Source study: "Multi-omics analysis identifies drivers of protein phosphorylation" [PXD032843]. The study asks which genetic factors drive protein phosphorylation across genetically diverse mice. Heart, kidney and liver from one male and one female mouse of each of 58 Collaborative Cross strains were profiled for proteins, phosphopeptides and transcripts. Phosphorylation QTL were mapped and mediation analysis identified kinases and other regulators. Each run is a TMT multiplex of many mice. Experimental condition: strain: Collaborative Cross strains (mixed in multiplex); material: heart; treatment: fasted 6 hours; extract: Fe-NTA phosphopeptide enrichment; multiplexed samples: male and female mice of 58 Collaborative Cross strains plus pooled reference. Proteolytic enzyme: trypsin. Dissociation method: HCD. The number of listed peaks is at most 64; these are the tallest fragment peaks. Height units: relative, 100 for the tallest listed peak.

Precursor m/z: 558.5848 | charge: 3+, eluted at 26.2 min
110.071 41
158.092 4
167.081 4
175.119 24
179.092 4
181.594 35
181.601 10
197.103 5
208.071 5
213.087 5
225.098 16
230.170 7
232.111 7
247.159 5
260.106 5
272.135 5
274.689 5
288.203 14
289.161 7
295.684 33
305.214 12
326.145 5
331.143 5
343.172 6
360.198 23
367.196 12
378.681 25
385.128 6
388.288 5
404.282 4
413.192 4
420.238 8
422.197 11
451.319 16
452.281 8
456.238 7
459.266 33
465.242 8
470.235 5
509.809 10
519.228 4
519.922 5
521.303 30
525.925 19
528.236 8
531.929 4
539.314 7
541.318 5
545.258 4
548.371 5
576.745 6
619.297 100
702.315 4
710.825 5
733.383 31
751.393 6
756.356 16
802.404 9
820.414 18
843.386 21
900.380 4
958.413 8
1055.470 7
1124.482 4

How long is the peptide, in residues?
The peptide has 11 residues.

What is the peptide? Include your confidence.
[TMTpro]-FS[Phospho]PDSHC[Carbamidomethyl]VANR (prob. 0.99)

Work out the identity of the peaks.
imm(H) = 110.071; y1-NH3+ = 158.092; y1+ = 175.119; int SH-CO = 197.103; int PD = 213.087; int SH = 225.098; int C[Carbamidomethyl]V-CO = 232.111; int C[Carbamidomethyl]V = 260.106; y2-NH3+ = 272.135; y2+ = 289.161; intact tag = 305.214; int C[Carbamidomethyl]VA = 331.143; y3-NH3+ = 343.172; y3+ = 360.198; y6++ = 378.681; int SHC[Carbamidomethyl] = 385.128; y7-H2O++ = 413.192; y7++ = 422.197; b1+ = 452.281; y4+ = 459.266; b6-H2O++ = 519.228; b2-H3PO4+ = 521.303; prec-H3PO4+++ = 525.925; y5+ = 619.297; b4-H3PO4+ = 733.383; y6+ = 756.356; b5-H3PO4+ = 820.414; y7+ = 843.386; b5-H2O+ = 900.380; y8+ = 958.413; y10-H3PO4+ = 1124.482

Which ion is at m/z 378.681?
m/z 378.681, ion y6++, the last 6 residues (HCVANR), charge 2+.

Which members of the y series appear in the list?
y1, y2, y3, y4, y5, y6, y7 and y8.

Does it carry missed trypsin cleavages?
No missed sites.